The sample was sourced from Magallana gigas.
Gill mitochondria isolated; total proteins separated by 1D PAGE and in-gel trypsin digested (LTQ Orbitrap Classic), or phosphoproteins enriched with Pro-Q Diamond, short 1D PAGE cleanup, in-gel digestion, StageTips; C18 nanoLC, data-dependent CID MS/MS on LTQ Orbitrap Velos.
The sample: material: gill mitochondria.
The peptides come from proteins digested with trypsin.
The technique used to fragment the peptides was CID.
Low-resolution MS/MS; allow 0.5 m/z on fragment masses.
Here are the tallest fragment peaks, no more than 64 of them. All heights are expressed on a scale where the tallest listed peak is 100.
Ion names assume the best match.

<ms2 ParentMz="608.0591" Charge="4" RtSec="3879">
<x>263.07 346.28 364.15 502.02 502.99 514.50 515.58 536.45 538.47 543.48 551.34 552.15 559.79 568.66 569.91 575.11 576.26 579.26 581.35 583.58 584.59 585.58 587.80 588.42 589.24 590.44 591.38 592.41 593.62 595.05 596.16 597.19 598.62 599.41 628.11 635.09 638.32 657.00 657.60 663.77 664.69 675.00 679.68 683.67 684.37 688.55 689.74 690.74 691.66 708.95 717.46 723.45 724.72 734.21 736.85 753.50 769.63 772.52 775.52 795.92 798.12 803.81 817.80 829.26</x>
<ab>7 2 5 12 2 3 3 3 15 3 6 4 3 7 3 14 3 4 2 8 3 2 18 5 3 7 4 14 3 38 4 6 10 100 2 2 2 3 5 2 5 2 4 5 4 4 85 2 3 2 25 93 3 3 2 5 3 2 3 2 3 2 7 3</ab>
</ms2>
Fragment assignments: b2 = 263.07, b3 = 364.15, y18+++ = 689.74, y19+++ = 723.45
Plausible peptides:
#1 DM[+15.9949]TPAQIDEVLKNHSEIVFAR - fair
Measured neutral mass: 2428.207 Da